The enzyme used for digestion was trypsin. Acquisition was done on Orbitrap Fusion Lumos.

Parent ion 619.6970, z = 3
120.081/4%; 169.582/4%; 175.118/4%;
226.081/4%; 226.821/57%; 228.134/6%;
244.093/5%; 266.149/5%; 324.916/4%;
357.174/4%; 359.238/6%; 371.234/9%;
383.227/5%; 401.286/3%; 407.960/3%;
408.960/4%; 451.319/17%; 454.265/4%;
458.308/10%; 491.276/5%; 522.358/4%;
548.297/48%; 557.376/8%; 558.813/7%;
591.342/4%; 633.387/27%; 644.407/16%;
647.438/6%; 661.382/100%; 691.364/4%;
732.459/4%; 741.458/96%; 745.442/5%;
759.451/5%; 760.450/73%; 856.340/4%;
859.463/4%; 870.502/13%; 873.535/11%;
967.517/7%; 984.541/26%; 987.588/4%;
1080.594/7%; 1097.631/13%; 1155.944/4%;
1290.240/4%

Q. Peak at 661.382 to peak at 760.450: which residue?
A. A difference of 99.068 is observed; it matches valine (V), residue mass 99.068.

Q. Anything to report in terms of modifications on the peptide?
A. Yes, the peptide is modified: a TMTpro tag on the N-terminus and deamidation on Q2.

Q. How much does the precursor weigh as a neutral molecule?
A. 1856.069 Da. Working: subtract the proton mass 1.00728 from the m/z, then multiply by 3.

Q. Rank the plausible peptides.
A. [TMTpro]-GQ[Deamidated]GIVLNEPSVVAIR
Confidence: firm, 98%

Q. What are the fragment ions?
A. 175.118 (y1), 359.238 (y3), 458.308 (y4), 557.376 (y5), 644.407 (y6), 741.458 (y7), 371.234 (y7(2+)), 870.502 (y8), 984.541 (y9), 1097.631 (y10), 491.276 (b2), 548.297 (b3), 661.382 (b4), 760.450 (b5), 873.535 (b6), 967.517 (y9-NH3), 1080.594 (y10-NH3), 633.387 (a4), 732.459 (a5), 226.081 (int NE-H2O), 228.134 (int LN), 244.093 (int NE), 357.174 (int LNE), 383.227 (int PSVV), 454.265 (int PSVVA)

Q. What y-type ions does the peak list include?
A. y1, y3, y4, y5, y6, y7, y8, y9 and y10.

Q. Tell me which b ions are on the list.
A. b2, b3, b4, b5 and b6.

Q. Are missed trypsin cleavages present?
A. None present.

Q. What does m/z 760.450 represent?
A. m/z 760.450, ion b5, the first 5 residues (GQGIV), charge 1+.